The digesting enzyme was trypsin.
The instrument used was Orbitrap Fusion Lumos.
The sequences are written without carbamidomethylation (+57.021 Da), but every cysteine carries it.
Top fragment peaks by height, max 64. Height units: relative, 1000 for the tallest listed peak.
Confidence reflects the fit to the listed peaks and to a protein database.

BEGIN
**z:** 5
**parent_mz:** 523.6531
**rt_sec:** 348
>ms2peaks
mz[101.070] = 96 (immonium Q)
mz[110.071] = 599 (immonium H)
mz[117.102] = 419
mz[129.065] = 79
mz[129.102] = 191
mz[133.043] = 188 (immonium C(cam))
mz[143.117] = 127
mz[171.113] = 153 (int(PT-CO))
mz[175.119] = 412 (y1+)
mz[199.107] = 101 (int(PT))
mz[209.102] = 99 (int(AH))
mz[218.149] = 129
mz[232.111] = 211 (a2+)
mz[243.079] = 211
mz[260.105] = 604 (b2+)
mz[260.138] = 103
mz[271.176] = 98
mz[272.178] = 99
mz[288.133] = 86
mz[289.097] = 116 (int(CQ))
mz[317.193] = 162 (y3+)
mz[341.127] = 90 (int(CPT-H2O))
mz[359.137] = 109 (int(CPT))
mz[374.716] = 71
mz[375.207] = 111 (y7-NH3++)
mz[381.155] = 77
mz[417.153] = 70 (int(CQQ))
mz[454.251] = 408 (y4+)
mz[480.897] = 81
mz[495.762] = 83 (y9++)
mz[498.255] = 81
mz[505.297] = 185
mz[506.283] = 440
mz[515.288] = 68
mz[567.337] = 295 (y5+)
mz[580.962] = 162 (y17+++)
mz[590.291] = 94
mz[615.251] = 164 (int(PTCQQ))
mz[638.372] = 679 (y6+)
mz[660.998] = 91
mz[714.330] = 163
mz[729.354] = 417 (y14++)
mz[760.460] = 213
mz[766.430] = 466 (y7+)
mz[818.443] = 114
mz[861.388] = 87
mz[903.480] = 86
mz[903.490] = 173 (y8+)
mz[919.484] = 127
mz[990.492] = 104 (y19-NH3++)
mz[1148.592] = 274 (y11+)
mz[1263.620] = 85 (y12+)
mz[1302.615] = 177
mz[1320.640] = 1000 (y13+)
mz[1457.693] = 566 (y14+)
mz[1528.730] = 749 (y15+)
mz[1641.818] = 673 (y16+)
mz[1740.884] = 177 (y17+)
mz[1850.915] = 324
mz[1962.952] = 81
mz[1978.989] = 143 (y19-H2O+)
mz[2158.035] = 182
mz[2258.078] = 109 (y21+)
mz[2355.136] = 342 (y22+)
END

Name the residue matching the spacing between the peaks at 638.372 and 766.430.
The gap amounts to 128.058; the matching residue is glutamine (Q) at residue mass 128.059.

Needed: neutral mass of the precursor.
The calculation (m/z − 1.00728) × 5 returns 2613.229 Da.

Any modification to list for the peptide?
No modifications to list.

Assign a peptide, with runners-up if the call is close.
VCPTCQQVLAHGDASSHQALHAAR (near certain, 99%)

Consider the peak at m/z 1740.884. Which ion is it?
m/z 1740.884 is assigned as y17+, that is, the last 17 residues (VLAHGDASSHQALHAAR), charge 1+.

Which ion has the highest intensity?
m/z 1320.640 is labelled y13+, which refers to the last 13 residues (GDASSHQALHAAR), charge 1+.

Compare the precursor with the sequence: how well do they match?
Error +0.1 ppm vs. calculated m/z 523.6531.